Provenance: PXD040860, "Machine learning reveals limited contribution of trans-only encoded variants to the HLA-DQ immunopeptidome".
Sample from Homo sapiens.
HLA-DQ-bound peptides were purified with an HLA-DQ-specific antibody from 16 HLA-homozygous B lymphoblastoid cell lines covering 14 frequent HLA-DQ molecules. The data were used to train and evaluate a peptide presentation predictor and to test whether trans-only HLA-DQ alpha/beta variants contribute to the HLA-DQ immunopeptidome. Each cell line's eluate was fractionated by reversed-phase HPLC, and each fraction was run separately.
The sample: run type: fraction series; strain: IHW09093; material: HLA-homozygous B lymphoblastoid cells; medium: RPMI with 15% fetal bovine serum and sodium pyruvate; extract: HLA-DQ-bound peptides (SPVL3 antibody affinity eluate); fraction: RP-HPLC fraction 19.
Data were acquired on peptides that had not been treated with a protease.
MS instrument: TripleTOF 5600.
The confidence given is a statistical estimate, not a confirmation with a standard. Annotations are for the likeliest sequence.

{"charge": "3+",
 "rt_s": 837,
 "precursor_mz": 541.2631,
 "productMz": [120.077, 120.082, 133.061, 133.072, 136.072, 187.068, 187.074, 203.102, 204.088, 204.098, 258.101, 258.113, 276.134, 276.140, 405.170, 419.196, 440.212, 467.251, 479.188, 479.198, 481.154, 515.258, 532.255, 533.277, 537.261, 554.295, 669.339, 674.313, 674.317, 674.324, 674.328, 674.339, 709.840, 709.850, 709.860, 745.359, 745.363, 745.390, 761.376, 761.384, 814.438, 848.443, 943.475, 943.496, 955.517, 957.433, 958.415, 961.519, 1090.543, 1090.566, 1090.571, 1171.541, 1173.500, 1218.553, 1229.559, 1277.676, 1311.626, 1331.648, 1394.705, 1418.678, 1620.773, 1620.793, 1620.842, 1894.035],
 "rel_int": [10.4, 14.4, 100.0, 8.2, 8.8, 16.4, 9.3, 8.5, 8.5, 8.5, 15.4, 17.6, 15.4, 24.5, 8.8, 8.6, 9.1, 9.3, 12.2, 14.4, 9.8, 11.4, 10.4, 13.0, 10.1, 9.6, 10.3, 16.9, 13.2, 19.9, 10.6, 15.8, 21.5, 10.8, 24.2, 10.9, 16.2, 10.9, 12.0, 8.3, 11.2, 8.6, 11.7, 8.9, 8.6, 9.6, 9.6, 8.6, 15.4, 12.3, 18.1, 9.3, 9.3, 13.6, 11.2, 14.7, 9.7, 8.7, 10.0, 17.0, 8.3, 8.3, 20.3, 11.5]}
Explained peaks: 133.061 [y1+], 204.098 [y2+], 276.134 [b2+], 405.170 [b3+], 533.277 [b4+], 761.384 [b6+], 1090.543 [b9+], 674.324 [b11++], 1418.678 [b12+], 709.840 [b12++], 745.363 [b13++], 187.074 [y2-NH3+], 258.113 [y3-NH3+], 515.258 [b4-H2O+], 943.496 [b8-H2O+], 537.261 [b9-NH3++], 120.082 [F immonium]
Match: FQEKVESLEQEAAN [almost certain]
Mods: none; Theoretical neutral mass: 1620.7631 Da; Explained intensity: 36%; Protein's organism: Homo sapiens; Order not fixed by the main ion series: F1-Q2, V5-E6, S7-E9, Q10-E11